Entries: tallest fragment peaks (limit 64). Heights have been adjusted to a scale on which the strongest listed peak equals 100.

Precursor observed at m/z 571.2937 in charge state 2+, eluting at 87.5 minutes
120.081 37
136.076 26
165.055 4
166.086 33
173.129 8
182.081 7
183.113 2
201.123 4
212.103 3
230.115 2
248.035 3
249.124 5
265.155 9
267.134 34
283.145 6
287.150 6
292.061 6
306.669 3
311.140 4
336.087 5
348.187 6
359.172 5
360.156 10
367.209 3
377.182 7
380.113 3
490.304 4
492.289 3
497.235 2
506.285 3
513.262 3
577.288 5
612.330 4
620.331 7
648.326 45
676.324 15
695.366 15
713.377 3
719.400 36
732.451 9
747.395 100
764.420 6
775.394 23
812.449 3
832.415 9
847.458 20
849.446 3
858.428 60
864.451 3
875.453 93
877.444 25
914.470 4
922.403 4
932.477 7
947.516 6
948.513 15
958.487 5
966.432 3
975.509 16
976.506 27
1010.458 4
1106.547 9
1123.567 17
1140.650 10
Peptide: FRSWAVQTF (99%)
Elemental formula: C55H76N14O13 | Theoretical neutral mass: 1140.5716 Da | Mass error: +1.1 ppm | Explained intensity: 62% | Backbone bonds with an ion: 5 of 8 | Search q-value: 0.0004 | Protein match: Nitric oxide synthase, inducible (NOS2, P35228) | Protein positions: 669-677 | Residues whose order the peaks leave open: F1-W4
Fragment ions: 120.081 imm. F, 166.086 y1, 212.103 int(QT-H2O), 230.115 int(QT), 249.124 y2-H2O, 267.134 y2, 287.150 b2-NH3, 377.182 y3-H2O, 577.288 b4, 620.331 a5, 648.326 b5, 719.400 a6, 747.395 b6, 847.458 a7, 858.428 b7-NH3, 875.453 b7, 948.513 a8, 958.487 b8-H2O, 976.506 b8

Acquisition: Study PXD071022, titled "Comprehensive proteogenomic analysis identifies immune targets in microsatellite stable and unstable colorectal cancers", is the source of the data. Species sampled: Homo sapiens. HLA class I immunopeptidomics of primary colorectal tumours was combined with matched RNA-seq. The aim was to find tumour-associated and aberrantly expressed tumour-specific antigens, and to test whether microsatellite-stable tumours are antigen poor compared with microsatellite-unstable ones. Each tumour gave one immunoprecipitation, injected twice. Conditions of this sample: material: primary tumor tissue (colon); clinical group: colorectal adenocarcinoma; extract: HLA class I peptides (W6/32 immunoprecipitation). Data were acquired on peptides that had not been treated with a protease. Spectra from Orbitrap Ascend.